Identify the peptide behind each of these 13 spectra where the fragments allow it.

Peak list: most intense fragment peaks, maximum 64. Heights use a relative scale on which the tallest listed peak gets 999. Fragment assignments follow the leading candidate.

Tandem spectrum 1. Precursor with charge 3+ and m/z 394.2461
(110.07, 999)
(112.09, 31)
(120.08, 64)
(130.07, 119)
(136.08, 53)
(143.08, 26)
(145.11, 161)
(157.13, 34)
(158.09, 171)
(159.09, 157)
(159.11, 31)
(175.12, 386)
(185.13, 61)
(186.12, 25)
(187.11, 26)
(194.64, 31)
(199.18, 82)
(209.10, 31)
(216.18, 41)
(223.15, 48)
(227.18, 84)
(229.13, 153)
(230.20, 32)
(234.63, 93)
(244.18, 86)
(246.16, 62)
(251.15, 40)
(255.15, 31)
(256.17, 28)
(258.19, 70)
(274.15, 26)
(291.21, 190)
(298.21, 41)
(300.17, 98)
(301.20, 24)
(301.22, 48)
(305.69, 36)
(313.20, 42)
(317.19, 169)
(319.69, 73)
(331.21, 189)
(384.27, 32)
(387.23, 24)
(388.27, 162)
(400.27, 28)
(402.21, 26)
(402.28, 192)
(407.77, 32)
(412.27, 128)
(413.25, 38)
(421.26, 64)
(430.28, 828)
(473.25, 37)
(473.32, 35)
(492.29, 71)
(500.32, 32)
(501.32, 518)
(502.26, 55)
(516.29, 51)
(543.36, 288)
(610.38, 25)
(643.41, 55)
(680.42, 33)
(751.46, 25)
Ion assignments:
* 175.12 = y1
* 246.16 = y2
* 317.19 = y3
* 543.36 = y5
* 680.42 = y6
* 244.18 = b1
* 331.21 = b2
* 430.28 = b3
* 501.32 = b4
* 319.69 = b5²⁺
* 751.46 = b6
* 158.09 = y1-NH3
* 229.13 = y2-NH3
* 300.17 = y3-NH3
* 413.25 = y4-NH3
* 313.20 = b2-H2O
* 412.27 = b3-H2O
* 216.18 = a1
* 402.28 = a3
* 473.32 = a4
* 143.08 = int. AA
* 157.13 = int. LA-CO
* 159.11 = int. SV-CO
* 185.13 = int. LA
* 187.11 = int. SV
* 199.18 = int. LL-CO
* 209.10 = int. AH
* 223.15 = int. HL-CO
* 227.18 = int. LL
* 251.15 = int. HL
* 256.17 = int. LAA
* 298.21 = int. LLA
* 421.26 = int. VAHL
* 110.07 = Imm-H
* 112.09 = Imm-R-NH3
* 145.11 = intact tag
Top hit: [iTRAQ4plex]-VSVAHLLAAR
Estimated confidence: 99%
Modified residues: an iTRAQ 4-plex tag on the N-terminus
Elemental formula: C50[13C]3H93N16[15N]O13
Precursor mass error: -3.8 ppm
Source protein: Protein FAM98A (Fam98a, Q3TJZ6)

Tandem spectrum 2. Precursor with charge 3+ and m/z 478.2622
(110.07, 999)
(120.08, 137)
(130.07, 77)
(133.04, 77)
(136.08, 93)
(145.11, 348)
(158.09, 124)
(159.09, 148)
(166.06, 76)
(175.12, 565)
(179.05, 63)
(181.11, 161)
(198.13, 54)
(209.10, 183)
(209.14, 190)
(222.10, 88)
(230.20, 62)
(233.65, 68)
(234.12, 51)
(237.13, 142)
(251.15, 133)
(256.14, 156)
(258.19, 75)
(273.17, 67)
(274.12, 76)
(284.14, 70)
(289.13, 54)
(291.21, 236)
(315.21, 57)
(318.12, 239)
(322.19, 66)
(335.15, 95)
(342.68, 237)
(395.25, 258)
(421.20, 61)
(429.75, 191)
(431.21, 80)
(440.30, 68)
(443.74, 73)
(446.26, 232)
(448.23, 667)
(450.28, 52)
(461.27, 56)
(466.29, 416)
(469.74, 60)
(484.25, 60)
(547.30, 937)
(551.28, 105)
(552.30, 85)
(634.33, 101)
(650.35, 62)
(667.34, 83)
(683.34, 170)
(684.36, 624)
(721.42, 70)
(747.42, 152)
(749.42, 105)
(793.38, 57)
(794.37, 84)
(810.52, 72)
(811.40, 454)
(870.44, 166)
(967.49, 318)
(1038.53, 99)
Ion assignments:
* 175.12 = y1
* 335.15 = y2
* 448.23 = y3
* 547.30 = y4
* 684.36 = y5
* 342.68 = y5²⁺
* 870.44 = y6
* 967.49 = y7
* 484.25 = y7²⁺
* 1038.53 = y8
* 258.19 = b1
* 395.25 = b2
* 198.13 = b2²⁺
* 466.29 = b3
* 233.65 = b3²⁺
* 749.42 = b5
* 443.74 = b6²⁺
* 158.09 = y1-NH3
* 318.12 = y2-NH3
* 431.21 = y3-NH3
* 667.34 = y5-NH3
* 273.17 = b4-H2O²⁺
* 230.20 = a1
* 721.42 = a5
* 181.11 = int. HA-CO
* 209.10 = int. HA
* 209.14 = int. HV-CO
* 237.13 = int. HV
* 256.14 = int. PW-CO
* 274.12 = int. LC[Carbamidomethyl]
* 284.14 = int. PW
* 421.20 = int. PWH
* 793.38 = int. PWHVLC[Carbamidomethyl]
* 110.07 = Imm-H
* 133.04 = Imm-C(cam)
* 159.09 = Imm-W
* 145.11 = intact tag
Top hit: [iTRAQ4plex]-IHAPWHVLC[Carbamidomethyl]R
Estimated confidence: 99%
Modified residues: an iTRAQ 4-plex tag on the N-terminus and carbamidomethylation on C9
Elemental formula: C63[13C]3H101N20[15N]O13S
Precursor mass error: -2.2 ppm
Source protein: Anoctamin-1 (Ano1, Q8BHY3)

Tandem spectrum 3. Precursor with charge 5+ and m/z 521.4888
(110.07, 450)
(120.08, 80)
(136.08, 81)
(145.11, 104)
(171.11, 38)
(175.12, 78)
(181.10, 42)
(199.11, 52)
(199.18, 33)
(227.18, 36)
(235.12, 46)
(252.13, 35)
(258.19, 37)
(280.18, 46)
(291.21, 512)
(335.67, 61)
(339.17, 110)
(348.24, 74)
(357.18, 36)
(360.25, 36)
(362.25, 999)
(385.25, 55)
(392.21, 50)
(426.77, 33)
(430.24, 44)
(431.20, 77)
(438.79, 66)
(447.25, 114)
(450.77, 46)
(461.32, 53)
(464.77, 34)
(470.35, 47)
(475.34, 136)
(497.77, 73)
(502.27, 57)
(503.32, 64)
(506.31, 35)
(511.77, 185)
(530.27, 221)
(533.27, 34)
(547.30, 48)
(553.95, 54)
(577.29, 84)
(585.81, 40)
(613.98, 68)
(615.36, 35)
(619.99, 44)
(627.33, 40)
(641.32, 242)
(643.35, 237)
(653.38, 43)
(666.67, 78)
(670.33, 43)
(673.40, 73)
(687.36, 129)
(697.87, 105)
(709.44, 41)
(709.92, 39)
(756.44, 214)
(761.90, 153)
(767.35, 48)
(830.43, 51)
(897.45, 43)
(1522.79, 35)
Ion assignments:
* 291.21 = y1
* 362.25 = y2
* 475.34 = y3
* 431.20 = b3
* 530.27 = b4
* 643.35 = b5
* 756.44 = b6
* 447.25 = b7²⁺
* 511.77 = b8²⁺
* 577.29 = b9²⁺
* 641.32 = b10²⁺
* 697.87 = b11²⁺
* 1522.79 = b12
* 761.90 = b12²⁺
* 830.43 = b13²⁺
* 553.95 = b13³⁺
* 619.99 = b15³⁺
* 502.27 = a4
* 615.36 = a5
* 171.11 = int. PT-CO
* 181.10 = int. PT-H2O
* 199.11 = int. PT
* 199.18 = int. LL-CO
* 227.18 = int. LL
* 235.12 = int. HP
* 357.18 = int. PTAS
* 110.07 = Imm-H
* 145.11 = intact tag
Top hit: [iTRAQ4plex]-DGNVLLHEMQIQHPTASLIAK[iTRAQ4plex]
Estimated confidence: 50%
Runners-up: [iTRAQ4plex]-DGNVLLHEMQIQHPTASIIAK[iTRAQ4plex] - 50%
Mass alone cannot separate the I and L versions.

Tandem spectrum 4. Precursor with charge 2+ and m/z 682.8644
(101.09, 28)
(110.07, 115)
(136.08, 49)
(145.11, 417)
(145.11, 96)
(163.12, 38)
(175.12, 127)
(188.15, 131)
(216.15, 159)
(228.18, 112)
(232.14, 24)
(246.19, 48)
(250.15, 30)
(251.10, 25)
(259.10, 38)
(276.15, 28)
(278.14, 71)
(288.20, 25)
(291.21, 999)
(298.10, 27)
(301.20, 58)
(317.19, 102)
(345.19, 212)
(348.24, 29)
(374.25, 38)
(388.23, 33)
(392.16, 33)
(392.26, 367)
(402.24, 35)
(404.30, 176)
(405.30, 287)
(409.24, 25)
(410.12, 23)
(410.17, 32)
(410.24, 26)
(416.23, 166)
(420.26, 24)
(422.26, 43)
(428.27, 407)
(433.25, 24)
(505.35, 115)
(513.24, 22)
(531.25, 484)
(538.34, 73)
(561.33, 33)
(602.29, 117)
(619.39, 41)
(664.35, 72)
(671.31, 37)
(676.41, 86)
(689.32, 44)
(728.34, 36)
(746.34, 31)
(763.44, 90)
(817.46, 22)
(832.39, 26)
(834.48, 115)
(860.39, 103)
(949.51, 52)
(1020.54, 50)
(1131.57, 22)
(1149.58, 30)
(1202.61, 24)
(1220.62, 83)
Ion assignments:
* 291.21 = y1
* 392.26 = y2
* 505.35 = y3
* 619.39 = y4
* 676.41 = y5
* 763.44 = y6
* 834.48 = y7
* 949.51 = y8
* 1020.54 = y9
* 1149.58 = y10
* 216.15 = b1
* 345.19 = b2
* 416.23 = b3
* 531.25 = b4
* 602.29 = b5
* 689.32 = b6
* 746.34 = b7
* 860.39 = b8
* 374.25 = y2-H2O
* 817.46 = y7-NH3
* 1131.57 = y10-H2O
* 513.24 = b4-H2O
* 671.31 = b6-H2O
* 728.34 = b7-H2O
* 188.15 = a1
* 317.19 = a2
* 388.23 = a3
* 832.39 = a8
* 259.10 = int. SGN
* 145.11 = intact tag
Top hit: [iTRAQ4plex]-AEADASGNLTK[iTRAQ4plex]
Estimated confidence: 99%
Modified residues: an iTRAQ 4-plex tag on the N-terminus and an iTRAQ 4-plex tag on K11
Elemental formula: C51[13C]6H97N15[15N]2O21
Precursor mass error: -3.3 ppm
Source protein: A-kinase anchor protein 12 (Akap12, Q9WTQ5)

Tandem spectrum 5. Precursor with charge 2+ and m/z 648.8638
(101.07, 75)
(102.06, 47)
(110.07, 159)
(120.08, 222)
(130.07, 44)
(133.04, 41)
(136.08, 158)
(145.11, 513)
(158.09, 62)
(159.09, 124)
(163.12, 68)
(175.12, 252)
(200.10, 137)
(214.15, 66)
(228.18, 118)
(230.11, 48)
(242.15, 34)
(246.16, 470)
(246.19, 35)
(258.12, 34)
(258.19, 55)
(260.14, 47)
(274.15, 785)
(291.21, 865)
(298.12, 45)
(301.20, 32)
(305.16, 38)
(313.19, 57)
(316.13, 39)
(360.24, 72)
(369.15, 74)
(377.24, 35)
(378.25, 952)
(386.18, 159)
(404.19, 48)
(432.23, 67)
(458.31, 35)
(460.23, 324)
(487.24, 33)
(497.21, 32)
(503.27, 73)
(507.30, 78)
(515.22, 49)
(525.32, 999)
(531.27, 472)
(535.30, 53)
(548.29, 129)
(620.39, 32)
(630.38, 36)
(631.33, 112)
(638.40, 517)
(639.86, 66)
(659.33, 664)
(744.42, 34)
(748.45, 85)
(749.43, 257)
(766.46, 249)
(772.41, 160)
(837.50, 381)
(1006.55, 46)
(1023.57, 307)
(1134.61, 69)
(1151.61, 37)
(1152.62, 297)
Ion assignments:
* 291.21 = y1
* 378.25 = y2
* 525.32 = y3
* 638.40 = y4
* 766.46 = y5
* 837.50 = y6
* 1023.57 = y7
* 274.15 = b1
* 460.23 = b2
* 531.27 = b3
* 659.33 = b4
* 772.41 = b5
* 360.24 = y2-H2O
* 507.30 = y3-H2O
* 620.39 = y4-H2O
* 748.45 = y5-H2O
* 749.43 = y5-NH3
* 1006.55 = y7-NH3
* 246.16 = a1
* 432.23 = a2
* 503.27 = a3
* 631.33 = a4
* 744.42 = a5
* 639.86 = precursor-H2O²⁺
* 200.10 = int. AQ
* 214.15 = int. QI-CO
* 242.15 = int. QI
* 258.12 = int. WA
* 313.19 = int. AQI
* 386.18 = int. WAQ
* 101.07 = Imm-Q
* 102.06 = Imm-E
* 120.08 = Imm-F
* 159.09 = Imm-W
* 145.11 = intact tag
Top hit: [iTRAQ4plex]-EWAQIFSK[iTRAQ4plex]
Estimated confidence: 99%
Modified residues: an iTRAQ 4-plex tag on the N-terminus and an iTRAQ 4-plex tag on K8
Elemental formula: C56[13C]6H93N13[15N]2O15
Precursor mass error: +1.0 ppm
Source protein: Phospholipase B-like 1 (Plbd1, Q8VCI0)

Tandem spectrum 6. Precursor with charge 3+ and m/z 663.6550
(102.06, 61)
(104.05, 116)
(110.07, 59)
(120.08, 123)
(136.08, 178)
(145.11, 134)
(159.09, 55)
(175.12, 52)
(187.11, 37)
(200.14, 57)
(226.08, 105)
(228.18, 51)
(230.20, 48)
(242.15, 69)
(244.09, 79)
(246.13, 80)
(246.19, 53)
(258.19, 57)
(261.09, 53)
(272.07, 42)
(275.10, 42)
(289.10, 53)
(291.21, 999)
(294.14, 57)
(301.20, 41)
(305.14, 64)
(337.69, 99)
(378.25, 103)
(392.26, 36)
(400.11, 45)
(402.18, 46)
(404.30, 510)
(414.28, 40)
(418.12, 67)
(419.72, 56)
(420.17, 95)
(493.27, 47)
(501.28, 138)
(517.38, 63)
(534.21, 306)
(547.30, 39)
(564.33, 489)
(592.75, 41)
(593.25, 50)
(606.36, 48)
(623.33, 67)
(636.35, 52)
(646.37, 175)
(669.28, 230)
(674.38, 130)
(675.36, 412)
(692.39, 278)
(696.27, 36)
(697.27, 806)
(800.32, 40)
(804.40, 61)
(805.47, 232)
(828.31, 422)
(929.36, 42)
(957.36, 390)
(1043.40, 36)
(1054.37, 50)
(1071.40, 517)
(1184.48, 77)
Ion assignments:
* 291.21 = y1
* 404.30 = y2
* 564.33 = y3
* 692.39 = y4
* 805.47 = y5
* 305.14 = b1
* 420.17 = b2
* 534.21 = b3
* 697.27 = b4
* 828.31 = b5
* 957.36 = b6
* 1071.40 = b7
* 1184.48 = b8
* 547.30 = y3-NH3
* 674.38 = y4-H2O
* 675.36 = y4-NH3
* 1054.37 = b7-NH3
* 669.28 = a4
* 800.32 = a5
* 929.36 = a6
* 1043.40 = a7
* 226.08 = int. EN-H2O
* 242.15 = int. LQ
* 244.09 = int. EN
* 261.09 = int. ME
* 289.10 = int. QC[Carbamidomethyl]
* 402.18 = int. LQC[Carbamidomethyl]
* 102.06 = Imm-E
* 104.05 = Imm-M
* 136.08 = Imm-Y
* 145.11 = intact tag
Top hit: [iTRAQ4plex]-C[Carbamidomethyl]DNYMENLLQC[Carbamidomethyl]IK[iTRAQ4plex]
Estimated confidence: 99%
Modified residues: an iTRAQ 4-plex tag on the N-terminus, carbamidomethylation on C1, carbamidomethylation on C11 and an iTRAQ 4-plex tag on K13
Elemental formula: C78[13C]6H137N21[15N]2O26S3
Precursor mass error: +1.1 ppm
Source protein: Proline dehydrogenase 1, mitochondrial (Prodh, Q9WU79)

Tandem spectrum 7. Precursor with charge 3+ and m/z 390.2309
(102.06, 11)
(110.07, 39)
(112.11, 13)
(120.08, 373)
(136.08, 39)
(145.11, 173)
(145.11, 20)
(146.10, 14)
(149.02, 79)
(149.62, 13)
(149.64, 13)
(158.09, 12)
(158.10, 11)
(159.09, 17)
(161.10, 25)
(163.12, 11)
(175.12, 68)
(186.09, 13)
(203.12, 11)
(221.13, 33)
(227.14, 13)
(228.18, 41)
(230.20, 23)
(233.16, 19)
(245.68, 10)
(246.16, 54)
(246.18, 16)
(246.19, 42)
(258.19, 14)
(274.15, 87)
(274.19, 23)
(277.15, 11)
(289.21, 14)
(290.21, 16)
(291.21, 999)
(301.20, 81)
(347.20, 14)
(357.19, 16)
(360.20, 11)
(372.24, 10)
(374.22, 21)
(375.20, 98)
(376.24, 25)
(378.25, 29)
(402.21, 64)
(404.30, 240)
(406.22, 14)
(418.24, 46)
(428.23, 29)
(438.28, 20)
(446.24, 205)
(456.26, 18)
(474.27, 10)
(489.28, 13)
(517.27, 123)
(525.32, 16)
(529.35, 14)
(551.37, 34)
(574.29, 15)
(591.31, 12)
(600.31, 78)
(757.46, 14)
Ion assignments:
* 291.21 = y1
* 404.30 = y2
* 551.37 = y3
* 274.15 = b1
* 375.20 = b2
* 446.24 = b3
* 517.27 = b4
* 274.19 = y1-NH3
* 357.19 = b2-H2O
* 428.23 = b3-H2O
* 600.31 = b5-H2O
* 246.16 = a1
* 347.20 = a2
* 418.24 = a3
* 489.28 = a4
* 102.06 = Imm-E
* 120.08 = Imm-F
* 145.11 = intact tag
Top hit: [iTRAQ4plex]-ETAATFLK[iTRAQ4plex]
Estimated confidence: 99%
Modified residues: an iTRAQ 4-plex tag on the N-terminus and an iTRAQ 4-plex tag on K8
Elemental formula: C48[13C]6H89N11[15N]2O15
Precursor mass error: -2.9 ppm
Source protein: Nuclear protein localization protein 4 homolog (Nploc4, P60670)

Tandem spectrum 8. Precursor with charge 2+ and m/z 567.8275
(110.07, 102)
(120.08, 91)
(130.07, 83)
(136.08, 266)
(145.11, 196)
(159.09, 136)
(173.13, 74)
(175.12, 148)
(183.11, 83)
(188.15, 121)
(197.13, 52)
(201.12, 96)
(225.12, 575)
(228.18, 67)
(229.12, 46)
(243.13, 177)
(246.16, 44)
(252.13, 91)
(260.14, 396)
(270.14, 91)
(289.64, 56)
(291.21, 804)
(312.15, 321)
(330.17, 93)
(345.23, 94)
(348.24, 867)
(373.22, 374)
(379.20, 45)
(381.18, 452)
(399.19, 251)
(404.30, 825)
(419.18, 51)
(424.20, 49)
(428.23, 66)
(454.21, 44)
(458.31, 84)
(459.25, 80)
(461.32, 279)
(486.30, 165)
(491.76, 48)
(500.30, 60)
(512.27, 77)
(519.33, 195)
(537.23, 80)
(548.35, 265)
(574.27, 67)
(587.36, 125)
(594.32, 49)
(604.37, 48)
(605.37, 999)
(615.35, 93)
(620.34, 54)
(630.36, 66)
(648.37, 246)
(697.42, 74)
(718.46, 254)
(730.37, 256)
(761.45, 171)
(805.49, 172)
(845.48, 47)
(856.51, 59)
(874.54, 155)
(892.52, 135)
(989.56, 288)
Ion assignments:
* 291.21 = y1
* 348.24 = y2
* 461.32 = y3
* 548.35 = y4
* 605.37 = y5
* 718.46 = y6
* 805.49 = y7
* 892.52 = y8
* 243.13 = b2
* 330.17 = b3
* 587.36 = y5-H2O
* 225.12 = b2-H2O
* 312.15 = b3-H2O
* 399.19 = b4-H2O
* 512.27 = b5-H2O
* 173.13 = int. IS-CO
* 183.11 = int. IS-H2O
* 201.12 = int. IS
* 145.11 = intact tag
Top hit: [Acetyl]-SISSLGSIGK[iTRAQ4plex]
Estimated confidence: 99%
Modified residues: acetylation on the N-terminus and an iTRAQ 4-plex tag on K10
Elemental formula: C46[13C]3H87N12[15N]O17
Precursor mass error: -0.8 ppm
Source protein: Zinc finger protein 185 (Zfp185, G5E8W8)

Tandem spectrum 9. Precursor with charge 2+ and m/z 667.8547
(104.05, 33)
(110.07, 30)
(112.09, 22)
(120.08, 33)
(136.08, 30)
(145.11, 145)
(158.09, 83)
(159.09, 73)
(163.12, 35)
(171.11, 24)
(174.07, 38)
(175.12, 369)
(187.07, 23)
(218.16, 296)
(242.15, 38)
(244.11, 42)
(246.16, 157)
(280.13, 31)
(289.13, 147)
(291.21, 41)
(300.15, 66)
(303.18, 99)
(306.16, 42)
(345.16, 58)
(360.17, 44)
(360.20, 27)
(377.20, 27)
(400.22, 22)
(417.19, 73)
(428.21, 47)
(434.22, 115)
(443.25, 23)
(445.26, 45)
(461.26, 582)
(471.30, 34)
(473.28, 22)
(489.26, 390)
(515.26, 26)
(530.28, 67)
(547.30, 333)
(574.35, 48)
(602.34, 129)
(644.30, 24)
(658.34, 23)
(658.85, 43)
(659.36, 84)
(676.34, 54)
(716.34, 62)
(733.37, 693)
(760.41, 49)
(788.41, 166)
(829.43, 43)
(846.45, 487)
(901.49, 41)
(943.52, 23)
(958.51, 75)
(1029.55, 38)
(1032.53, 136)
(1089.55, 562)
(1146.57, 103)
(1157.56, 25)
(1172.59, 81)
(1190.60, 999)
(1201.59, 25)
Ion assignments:
* 175.12 = y1
* 306.16 = y2
* 377.20 = y3
* 434.22 = y4
* 547.30 = y5
* 676.34 = y6
* 733.37 = y7
* 846.45 = y8
* 1032.53 = y9
* 1089.55 = y10
* 246.16 = b1
* 303.18 = b2
* 489.26 = b3
* 602.34 = b4
* 659.36 = b5
* 788.41 = b6
* 901.49 = b7
* 958.51 = b8
* 1029.55 = b9
* 158.09 = y1-NH3
* 289.13 = y2-NH3
* 360.17 = y3-NH3
* 417.19 = y4-NH3
* 530.28 = y5-NH3
* 658.34 = y6-H2O
* 716.34 = y7-NH3
* 829.43 = y8-NH3
* 218.16 = a1
* 461.26 = a3
* 574.35 = a4
* 760.41 = a6
* 658.85 = precursor-H2O²⁺
* 171.11 = int. IG
* 187.07 = int. GE
* 242.15 = int. LGA
* 244.11 = int. GW
* 300.15 = int. IGE
* 104.05 = Imm-M
* 112.09 = Imm-R-NH3
* 159.09 = Imm-W
* 145.11 = intact tag
Top hit: [iTRAQ4plex]-TGWIGELGAMR
Estimated confidence: 99%
Modified residues: an iTRAQ 4-plex tag on the N-terminus
Elemental formula: C56[13C]3H95N16[15N]O16S
Precursor mass error: +1.1 ppm
Source protein: L-amino-acid oxidase (Il4i1, O09046)

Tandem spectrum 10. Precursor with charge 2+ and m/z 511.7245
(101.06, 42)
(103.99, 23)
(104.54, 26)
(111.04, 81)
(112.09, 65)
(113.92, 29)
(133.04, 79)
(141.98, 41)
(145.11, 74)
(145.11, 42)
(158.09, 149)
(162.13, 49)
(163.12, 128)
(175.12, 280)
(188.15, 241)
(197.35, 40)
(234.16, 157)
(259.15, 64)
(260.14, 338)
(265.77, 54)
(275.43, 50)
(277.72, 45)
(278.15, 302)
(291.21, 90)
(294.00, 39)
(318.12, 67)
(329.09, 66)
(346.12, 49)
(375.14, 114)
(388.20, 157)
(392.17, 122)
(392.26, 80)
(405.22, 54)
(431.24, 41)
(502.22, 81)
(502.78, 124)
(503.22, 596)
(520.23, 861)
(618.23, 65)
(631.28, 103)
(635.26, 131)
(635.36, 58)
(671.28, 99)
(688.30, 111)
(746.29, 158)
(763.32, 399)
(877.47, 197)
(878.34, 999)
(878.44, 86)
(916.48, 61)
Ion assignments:
* 175.12 = y1
* 392.17 = y3
* 520.23 = y4
* 635.26 = y5
* 763.32 = y6
* 260.14 = b1
* 388.20 = b2
* 503.22 = b3
* 631.28 = b4
* 688.30 = b5
* 158.09 = y1-NH3
* 318.12 = y2-NH3
* 375.14 = y3-NH3
* 502.22 = y4-H2O
* 618.23 = y5-NH3
* 746.29 = y6-NH3
* 671.28 = b5-NH3
* 346.12 = int. QGC[Carbamidomethyl]
* 112.09 = Imm-R-NH3
* 133.04 = Imm-C(cam)
* 145.11 = intact tag
Top hit: [iTRAQ4plex]-DQDQGC[Carbamidomethyl]R
Estimated confidence: 99%
Modified residues: an iTRAQ 4-plex tag on the N-terminus and carbamidomethylation on C6
Elemental formula: C35[13C]3H63N14[15N]O16S
Precursor mass error: -2.4 ppm

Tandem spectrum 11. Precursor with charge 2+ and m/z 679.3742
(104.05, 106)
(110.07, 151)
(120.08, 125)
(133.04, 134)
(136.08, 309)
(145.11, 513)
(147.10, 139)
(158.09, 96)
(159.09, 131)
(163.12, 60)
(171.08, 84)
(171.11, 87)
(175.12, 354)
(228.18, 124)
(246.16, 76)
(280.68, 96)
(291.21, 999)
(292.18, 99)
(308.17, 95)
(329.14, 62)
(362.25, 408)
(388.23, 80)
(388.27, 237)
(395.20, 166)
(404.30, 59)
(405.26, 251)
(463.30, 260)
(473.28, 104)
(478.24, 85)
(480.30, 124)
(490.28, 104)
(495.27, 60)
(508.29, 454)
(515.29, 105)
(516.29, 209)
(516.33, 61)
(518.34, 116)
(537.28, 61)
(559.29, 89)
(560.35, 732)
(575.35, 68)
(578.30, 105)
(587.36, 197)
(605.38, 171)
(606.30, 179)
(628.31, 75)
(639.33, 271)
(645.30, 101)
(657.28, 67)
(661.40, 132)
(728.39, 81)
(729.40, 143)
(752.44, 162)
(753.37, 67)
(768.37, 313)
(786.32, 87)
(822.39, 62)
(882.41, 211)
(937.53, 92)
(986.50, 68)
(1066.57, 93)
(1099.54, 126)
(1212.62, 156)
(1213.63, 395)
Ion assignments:
* 291.21 = y1
* 405.26 = y2
* 518.34 = y3
* 605.38 = y4
* 752.44 = y5
* 937.53 = y7
* 1066.57 = y8
* 292.18 = b1
* 478.24 = b3
* 606.30 = b4
* 753.37 = b5
* 388.23 = y2-NH3
* 587.36 = y4-H2O
* 822.39 = b6-H2O
* 578.30 = a4
* 120.08 = Imm-F
* 145.11 = intact tag
Top hit: [iTRAQ4plex]-FEGQFSINK[iTRAQ4plex]
Estimated confidence: 99%
Modified residues: an iTRAQ 4-plex tag on the N-terminus and an iTRAQ 4-plex tag on K9
Elemental formula: C57[13C]6H96N14[15N]2O17
Precursor mass error: +4.2 ppm
Source protein: Endoplasmic reticulum-Golgi intermediate compartment protein 1 (Ergic1, Q9DC16)

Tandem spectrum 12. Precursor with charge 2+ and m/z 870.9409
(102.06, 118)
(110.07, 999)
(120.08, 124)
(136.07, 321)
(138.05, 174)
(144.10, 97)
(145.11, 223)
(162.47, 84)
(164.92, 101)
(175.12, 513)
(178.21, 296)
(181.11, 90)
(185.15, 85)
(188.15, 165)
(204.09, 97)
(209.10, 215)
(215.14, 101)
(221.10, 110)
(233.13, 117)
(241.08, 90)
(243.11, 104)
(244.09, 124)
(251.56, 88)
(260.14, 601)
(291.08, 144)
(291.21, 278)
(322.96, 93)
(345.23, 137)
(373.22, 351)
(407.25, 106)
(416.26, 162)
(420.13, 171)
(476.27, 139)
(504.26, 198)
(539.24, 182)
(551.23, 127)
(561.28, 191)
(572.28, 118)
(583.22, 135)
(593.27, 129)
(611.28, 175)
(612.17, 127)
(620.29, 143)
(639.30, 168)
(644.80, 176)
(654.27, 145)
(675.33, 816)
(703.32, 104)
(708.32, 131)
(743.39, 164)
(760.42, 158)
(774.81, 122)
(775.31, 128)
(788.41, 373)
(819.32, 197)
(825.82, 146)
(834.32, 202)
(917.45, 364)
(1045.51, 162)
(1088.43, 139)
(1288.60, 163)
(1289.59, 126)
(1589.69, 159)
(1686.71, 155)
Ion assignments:
* 260.14 = b1
* 373.22 = b2
* 504.26 = b3
* 561.28 = b4
* 675.33 = b5
* 788.41 = b6
* 917.45 = b7
* 1045.51 = b8
* 1288.60 = b10
* 345.23 = a2
* 476.27 = a3
* 760.42 = a6
* 102.06 = Imm-E
* 110.07 = Imm-H
* 145.11 = intact tag
Top hit: [iTRAQ4plex]-DLMGNIEQNEHAII
Estimated confidence: 99%
Modified residues: an iTRAQ 4-plex tag on the N-terminus
Elemental formula: C71[13C]3H121N20[15N]O25S
Precursor mass error: +2.2 ppm
Source protein: Macrophage mannose receptor 1 (Mrc1, Q61830)

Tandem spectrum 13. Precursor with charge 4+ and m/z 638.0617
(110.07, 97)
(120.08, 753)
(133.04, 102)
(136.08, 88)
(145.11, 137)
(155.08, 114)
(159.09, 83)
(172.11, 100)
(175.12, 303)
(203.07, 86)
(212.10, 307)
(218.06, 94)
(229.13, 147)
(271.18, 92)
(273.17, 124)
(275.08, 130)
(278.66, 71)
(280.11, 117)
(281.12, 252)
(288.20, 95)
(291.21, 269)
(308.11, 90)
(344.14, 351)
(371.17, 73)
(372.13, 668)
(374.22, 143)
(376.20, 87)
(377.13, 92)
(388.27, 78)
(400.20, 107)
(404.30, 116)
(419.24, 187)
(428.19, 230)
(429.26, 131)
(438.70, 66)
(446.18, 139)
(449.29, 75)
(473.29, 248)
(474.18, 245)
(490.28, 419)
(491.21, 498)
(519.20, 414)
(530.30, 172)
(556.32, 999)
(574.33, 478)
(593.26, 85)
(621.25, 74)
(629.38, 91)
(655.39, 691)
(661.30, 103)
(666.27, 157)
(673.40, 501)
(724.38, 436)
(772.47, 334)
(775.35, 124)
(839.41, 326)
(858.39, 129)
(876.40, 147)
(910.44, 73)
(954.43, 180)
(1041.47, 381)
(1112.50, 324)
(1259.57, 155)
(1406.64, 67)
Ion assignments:
* 175.12 = y1
* 288.20 = y2
* 419.24 = y3
* 490.28 = y4
* 724.38 = y6
* 839.41 = y7
* 954.43 = y8
* 1041.47 = y9
* 1112.50 = y10
* 1259.57 = y11
* 1406.64 = y12
* 273.17 = b1
* 374.22 = b2
* 473.29 = b3
* 574.33 = b4
* 673.40 = b5
* 772.47 = b6
* 271.18 = y2-NH3
* 556.32 = b4-H2O
* 655.39 = b5-H2O
* 155.08 = int. PG
* 203.07 = int. SD
* 212.10 = int. PGG
* 218.06 = int. GC[Carbamidomethyl]
* 275.08 = int. GGC[Carbamidomethyl]
* 280.11 = int. C[Carbamidomethyl]F-CO
* 308.11 = int. C[Carbamidomethyl]F
* 372.13 = int. PGGC[Carbamidomethyl]
* 519.20 = int. PGGC[Carbamidomethyl]F
* 666.27 = int. PGGC[Carbamidomethyl]FF
* 120.08 = Imm-F
* 133.04 = Imm-C(cam)
* 145.11 = intact tag
Top hit: [iTRAQ4plex]-QTVTVVPGGC[Carbamidomethyl]FFASDDSFAMIR
Estimated confidence: 99%
Modified residues: an iTRAQ 4-plex tag on the N-terminus and carbamidomethylation on C10
Elemental formula: C110[13C]3H173N28[15N]O34S2
Precursor mass error: -1.4 ppm

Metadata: The biological source of the sample is Mus musculus. The sample: material: sperm; itraq mix: Cmtm4 knockout and wild type. The protease here was trypsin. Spectra from Q Exactive.